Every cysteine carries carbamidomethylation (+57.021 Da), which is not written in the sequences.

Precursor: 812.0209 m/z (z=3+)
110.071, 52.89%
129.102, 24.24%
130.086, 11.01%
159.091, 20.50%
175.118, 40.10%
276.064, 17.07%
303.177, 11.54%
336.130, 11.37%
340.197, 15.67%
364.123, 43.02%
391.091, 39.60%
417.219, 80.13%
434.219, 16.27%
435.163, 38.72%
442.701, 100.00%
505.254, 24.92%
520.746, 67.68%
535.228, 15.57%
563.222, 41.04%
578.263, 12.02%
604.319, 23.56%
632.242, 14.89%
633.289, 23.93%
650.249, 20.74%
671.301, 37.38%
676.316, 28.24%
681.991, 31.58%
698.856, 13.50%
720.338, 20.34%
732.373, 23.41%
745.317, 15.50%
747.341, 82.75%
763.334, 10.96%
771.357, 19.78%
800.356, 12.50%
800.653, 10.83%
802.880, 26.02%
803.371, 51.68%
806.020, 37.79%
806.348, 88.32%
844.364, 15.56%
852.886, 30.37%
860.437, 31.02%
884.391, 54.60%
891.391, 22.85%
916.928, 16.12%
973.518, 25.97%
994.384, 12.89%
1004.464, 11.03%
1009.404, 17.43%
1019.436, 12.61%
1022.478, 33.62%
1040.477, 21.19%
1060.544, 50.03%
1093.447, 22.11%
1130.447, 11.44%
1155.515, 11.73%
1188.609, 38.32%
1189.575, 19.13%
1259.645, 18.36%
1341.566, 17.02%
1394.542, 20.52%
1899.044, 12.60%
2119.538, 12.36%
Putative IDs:
  CDDPNKYTVWDGVHNTDAGNR: very strong, 99%
Modifications: only the fixed ones
Backbone bonds with an ion: 14 of 20
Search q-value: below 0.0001
Precursor neutral mass: 2433.041 Da
Ions assigned: 442.701 -> y8^2+, 806.348 -> parent-17^3+, 747.341 -> y7, 417.219 -> y4, 520.746 -> y10^2+, 884.391 -> y8, 110.071 -> imm(H), 175.118 -> y1, 391.091 -> b3, 806.020 -> parent-18^3+, 671.301 -> y12^2+, 1022.478 -> y18^2+, 681.991 -> y18^3+, 852.886 -> y15^2+, 633.289 -> y6, 1093.447 -> b9, 1040.477 -> y10, 1394.542 -> b11, 159.091 -> imm(W), 771.357 -> y14^2+, 1009.404 -> b17^2+, 276.064 -> b2, 1341.566 -> y12, 916.928 -> y16^2+, 340.197 -> internal PNK, 844.364 -> b14^2+, 994.384 -> b8, 578.263 -> y11^2+, 1155.515 -> y11

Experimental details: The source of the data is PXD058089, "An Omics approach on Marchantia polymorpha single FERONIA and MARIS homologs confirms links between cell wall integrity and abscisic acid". The sample was prepared from Marchantia polymorpha. Sample conditions: run type: fraction series; material: thallus with rhizoids; pooled conditions: Tak-1, Tak-2, Mpfer-1, Mpmri-1; extract: strong cation exchange fractionation; fraction: SCX fraction 8. Proteins were proteolysed with trypsin. Measured on Q Exactive Plus (HCD).